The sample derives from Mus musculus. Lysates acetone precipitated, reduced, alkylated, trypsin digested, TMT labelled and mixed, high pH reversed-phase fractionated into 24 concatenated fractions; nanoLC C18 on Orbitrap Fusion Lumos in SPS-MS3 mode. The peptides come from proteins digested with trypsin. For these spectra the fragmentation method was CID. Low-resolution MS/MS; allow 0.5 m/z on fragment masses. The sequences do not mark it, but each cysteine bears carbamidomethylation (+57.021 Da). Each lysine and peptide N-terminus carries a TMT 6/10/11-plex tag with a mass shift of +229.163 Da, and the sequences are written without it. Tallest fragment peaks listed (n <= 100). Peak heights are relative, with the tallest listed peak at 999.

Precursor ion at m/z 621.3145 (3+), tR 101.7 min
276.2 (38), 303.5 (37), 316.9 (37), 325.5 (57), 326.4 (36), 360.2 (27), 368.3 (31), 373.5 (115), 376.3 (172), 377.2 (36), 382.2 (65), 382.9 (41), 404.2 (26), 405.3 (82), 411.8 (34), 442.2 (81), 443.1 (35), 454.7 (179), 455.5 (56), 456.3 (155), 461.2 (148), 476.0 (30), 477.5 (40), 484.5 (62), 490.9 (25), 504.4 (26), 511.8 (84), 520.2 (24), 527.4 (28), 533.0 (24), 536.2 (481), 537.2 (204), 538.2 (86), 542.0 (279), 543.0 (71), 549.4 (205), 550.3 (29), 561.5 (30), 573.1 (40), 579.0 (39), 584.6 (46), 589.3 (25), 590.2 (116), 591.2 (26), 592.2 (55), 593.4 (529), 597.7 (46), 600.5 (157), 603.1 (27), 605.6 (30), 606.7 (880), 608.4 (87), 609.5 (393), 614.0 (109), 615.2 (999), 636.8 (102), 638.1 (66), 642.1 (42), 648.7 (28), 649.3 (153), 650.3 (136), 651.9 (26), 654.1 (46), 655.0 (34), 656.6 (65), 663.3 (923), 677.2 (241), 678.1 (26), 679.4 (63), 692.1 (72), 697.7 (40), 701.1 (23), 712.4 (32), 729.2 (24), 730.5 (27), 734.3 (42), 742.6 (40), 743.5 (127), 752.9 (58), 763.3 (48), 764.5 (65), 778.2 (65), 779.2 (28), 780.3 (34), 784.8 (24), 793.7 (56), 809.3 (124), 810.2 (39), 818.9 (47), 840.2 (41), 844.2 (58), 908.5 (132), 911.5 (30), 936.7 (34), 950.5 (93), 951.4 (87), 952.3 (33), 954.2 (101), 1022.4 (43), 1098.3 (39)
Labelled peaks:
- y2, 276.2
- y3, 404.2
- b5²⁺, 405.3
- b6²⁺, 454.7
- y4, 461.2
- b7²⁺, 511.8
- b3, 549.4
- b3 iso1, 550.3
- y5, 590.2
- y5 iso1, 591.2
- b8²⁺, 593.4
- y10²⁺, 600.5
- prec-H2O³⁺, 615.2
- b9²⁺, 636.8
- y6, 677.2
- y6 iso1, 678.1
- b5, 809.3
- b5 iso1, 810.2
- y7, 840.2
- b6, 908.5
- y8, 954.2
- b7, 1022.4
Candidate peptides:
#1 DGFIFVNYSEGQTR - 0.99
Modifications: only the fixed ones | Molecular formula: C81[13C]4H125N20[15N]O26 | Calculated mass: 1860.9209 Da | Precursor mass error: +0.4 ppm | Protein match: WD repeat and FYVE domain-containing protein 3 (Wdfy3, Q6VNB8) | Taxon: Mus musculus | Measured neutral mass: 1860.922 Da | Residues the ladder does not order: D1-F3, T13-R14